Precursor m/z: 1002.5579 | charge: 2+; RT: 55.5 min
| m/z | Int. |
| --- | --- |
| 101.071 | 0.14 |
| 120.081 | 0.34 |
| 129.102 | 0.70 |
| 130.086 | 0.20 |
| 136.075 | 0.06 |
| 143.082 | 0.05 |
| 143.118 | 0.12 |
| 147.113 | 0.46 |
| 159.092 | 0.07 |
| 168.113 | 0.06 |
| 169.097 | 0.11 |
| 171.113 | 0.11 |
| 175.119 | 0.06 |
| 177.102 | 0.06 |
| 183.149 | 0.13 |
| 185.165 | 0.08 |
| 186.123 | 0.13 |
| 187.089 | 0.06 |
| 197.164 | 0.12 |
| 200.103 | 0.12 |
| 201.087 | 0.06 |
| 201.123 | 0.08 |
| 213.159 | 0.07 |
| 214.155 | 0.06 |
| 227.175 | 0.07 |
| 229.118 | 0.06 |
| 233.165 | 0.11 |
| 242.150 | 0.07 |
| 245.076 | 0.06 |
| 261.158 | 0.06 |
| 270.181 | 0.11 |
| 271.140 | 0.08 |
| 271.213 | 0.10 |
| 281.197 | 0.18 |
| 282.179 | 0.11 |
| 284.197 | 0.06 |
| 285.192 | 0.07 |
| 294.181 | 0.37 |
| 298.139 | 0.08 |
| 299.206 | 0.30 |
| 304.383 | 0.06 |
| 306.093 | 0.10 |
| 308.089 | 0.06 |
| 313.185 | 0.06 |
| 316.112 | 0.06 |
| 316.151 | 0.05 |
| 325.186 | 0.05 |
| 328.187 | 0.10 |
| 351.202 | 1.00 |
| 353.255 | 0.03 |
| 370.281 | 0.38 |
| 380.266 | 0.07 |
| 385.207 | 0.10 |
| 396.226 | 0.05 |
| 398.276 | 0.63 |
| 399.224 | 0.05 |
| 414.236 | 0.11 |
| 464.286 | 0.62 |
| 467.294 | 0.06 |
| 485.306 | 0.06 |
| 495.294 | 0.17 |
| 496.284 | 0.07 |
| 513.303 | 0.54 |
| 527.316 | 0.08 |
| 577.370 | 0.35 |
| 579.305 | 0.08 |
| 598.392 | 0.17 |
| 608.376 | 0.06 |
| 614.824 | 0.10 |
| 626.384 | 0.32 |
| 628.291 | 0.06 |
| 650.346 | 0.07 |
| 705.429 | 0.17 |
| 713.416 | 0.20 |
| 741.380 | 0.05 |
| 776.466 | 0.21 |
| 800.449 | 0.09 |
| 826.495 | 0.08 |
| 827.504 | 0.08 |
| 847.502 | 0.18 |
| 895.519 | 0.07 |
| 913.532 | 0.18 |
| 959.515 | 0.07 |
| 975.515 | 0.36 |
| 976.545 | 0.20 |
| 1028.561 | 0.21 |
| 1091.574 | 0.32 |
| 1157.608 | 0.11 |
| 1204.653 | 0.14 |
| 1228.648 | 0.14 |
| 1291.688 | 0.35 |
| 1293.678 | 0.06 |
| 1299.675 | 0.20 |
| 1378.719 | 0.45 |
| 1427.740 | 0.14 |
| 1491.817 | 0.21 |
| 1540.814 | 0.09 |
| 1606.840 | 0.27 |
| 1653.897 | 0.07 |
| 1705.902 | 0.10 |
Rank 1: not identified

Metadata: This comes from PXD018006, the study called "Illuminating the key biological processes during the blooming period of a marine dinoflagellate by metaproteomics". Species of origin: Prorocentrum donghaiense. Enzymatic digestion was performed using trypsin. Mass spectrometer: Q Exactive HF. Fragmentation method: HCD.